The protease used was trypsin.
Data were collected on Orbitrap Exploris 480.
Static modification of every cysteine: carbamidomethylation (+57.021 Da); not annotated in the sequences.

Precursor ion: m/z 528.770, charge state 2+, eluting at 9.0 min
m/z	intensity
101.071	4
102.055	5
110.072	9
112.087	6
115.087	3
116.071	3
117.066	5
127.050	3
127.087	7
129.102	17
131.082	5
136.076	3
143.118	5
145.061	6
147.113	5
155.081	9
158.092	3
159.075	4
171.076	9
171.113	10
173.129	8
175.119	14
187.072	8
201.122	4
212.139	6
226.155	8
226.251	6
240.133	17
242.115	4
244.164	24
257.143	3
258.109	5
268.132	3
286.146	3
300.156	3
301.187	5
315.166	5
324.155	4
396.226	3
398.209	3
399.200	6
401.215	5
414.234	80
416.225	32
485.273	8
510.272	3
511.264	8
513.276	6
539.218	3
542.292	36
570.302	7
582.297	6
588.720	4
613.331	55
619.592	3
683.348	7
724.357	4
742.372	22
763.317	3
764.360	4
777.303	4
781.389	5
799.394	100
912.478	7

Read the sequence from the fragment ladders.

Precursor m/z 528.770, charge 2+, neutral mass 1055.525 Da.

y series, C-terminal residue first, counted from water plus a proton (19.018):
y1 147.113: +128.095 = K
y2 244.164: +97.051 = P
y3 301.187: +57.023 = G
y4 414.234: +113.047 = P(+15.99)
y5 485.273: +71.039 = A
y6 542.292: +57.019 = G
y7 613.331: +71.039 = A
y8 742.372: +129.041 = E
y9 799.394: +57.022 = G
y10 912.478: +113.084 = L/I
From the final y ion to the whole peptide (MH+): 144.05 = a gap that fits G + S (order open)

b series, N-terminal end first, starting from the mass of a proton (1.007):
b2 145.061: +144.054 = a gap that fits G + S (order open)
b4 315.166: +170.105 = a gap that fits A + V, or G + L/I (order open)

So far the sequence reads [144.054 Da]LGEAGAP[Oxidation]GPK, with masses in place of the unread parts. Each L may be isoleucine.

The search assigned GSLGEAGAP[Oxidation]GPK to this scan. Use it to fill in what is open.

- GS: calculated 144.053, observed 144.054
The whole peptide comes to 1055.525 Da, against 1055.525 measured.

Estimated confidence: 90%
Peak annotations: 102.055 [imm(E)], 117.066 [a2], 127.050 [b2-H2O], 127.087 [internal GP-CO], 129.102 [y1-H2O], 143.118 [internal LG-CO], 145.061 [b2], 147.113 [y1], 155.081 [internal GP], 159.075 [internal GE-CO], 171.076 [internal P[Oxidation]G], 171.113 [internal LG], 173.129 [internal SL-CO], 187.072 [internal GE], 201.122 [internal SL], 226.155 [y2-H2O], 240.133 [b3-H2O], 242.115 [internal GAP[Oxidation]], 244.164 [y2], 258.109 [internal GEA], 268.132 [internal P[Oxidation]GP], 300.156 [internal LGE], 301.187 [y3], 315.166 [b4], 396.226 [y4-H2O], 414.234 [y4], 485.273 [y5], 542.292 [y6], 613.331 [y7], 724.357 [y8-H2O], 742.372 [y8], 781.389 [y9-H2O], 799.394 [y9], 912.478 [y10]